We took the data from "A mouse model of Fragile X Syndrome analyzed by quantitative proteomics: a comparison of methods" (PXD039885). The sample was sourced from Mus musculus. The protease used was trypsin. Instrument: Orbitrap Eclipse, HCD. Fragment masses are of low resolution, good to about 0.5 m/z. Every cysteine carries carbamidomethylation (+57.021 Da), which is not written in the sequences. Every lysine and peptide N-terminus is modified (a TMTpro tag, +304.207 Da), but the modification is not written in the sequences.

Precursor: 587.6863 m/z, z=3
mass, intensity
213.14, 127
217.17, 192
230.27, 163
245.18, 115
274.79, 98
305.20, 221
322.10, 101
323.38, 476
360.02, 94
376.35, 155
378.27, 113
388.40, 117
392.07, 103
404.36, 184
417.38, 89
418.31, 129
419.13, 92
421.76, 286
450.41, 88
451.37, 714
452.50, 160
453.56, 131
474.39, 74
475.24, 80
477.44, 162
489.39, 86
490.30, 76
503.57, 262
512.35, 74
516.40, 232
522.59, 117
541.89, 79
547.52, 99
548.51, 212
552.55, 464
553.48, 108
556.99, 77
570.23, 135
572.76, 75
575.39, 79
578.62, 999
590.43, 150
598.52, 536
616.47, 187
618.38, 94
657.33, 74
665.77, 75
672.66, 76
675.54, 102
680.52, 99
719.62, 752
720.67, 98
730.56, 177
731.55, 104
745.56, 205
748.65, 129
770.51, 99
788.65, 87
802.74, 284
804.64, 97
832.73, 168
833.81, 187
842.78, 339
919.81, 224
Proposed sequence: ATLEISPFFK, almost certain, 99%
PTMs: only the fixed ones; Molecular formula: C72[13C]14H135N13[15N]4O21; Theoretical neutral mass: 1760.0370 Da; Cleavages seen: 9 of 9; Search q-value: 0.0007; Measured neutral mass: 1760.037 Da; Order not fixed by the main ion series: none
Interpreted peaks: 376.35 b1 | 451.37 y1 | 452.50 y1 isotope | 477.44 b2 | 590.43 b3 | 598.52 y2 | 719.62 b4 | 720.67 b4 isotope | 745.56 y3 | 832.73 b5 | 842.78 y4 | 919.81 b6